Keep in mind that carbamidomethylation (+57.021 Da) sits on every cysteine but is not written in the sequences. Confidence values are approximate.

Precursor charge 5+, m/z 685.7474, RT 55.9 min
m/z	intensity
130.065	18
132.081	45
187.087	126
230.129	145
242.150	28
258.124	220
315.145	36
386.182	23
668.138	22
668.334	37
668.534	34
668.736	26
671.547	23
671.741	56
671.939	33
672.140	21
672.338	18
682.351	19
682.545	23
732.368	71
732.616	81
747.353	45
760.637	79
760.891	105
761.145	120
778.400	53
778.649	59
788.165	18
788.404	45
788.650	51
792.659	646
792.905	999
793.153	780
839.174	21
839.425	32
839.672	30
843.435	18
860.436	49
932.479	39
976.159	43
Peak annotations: 747.353 y6+; 860.436 y7+ +L; 843.435 y14++; 932.479 y24+++; 976.159 y25+++ +M; 258.124 b2+ +AW; 315.145 b3+ +G; 386.182 b4+ +A; 230.129 a2+; 242.150 internal-GAI
Possible peptides:
- AWGAIMTEADKVSELHQEVKNNLLNEDLEK (probable, 90%)
Monoisotopic mass: 3423.6980 Da
Share of listed intensity explained: 15%
Cleavages seen: 8 of 29
Source protein: Protein kinase C and casein kinase substrate in neurons protein 1 (PACSIN1, Q9BY11)
Position in protein: 83-112
Taxon: Homo sapiens
Precursor neutral mass: 3423.701 Da

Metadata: The sample was prepared from Homo sapiens. The digestion used trypsin. Note that fragmentation was by HCD.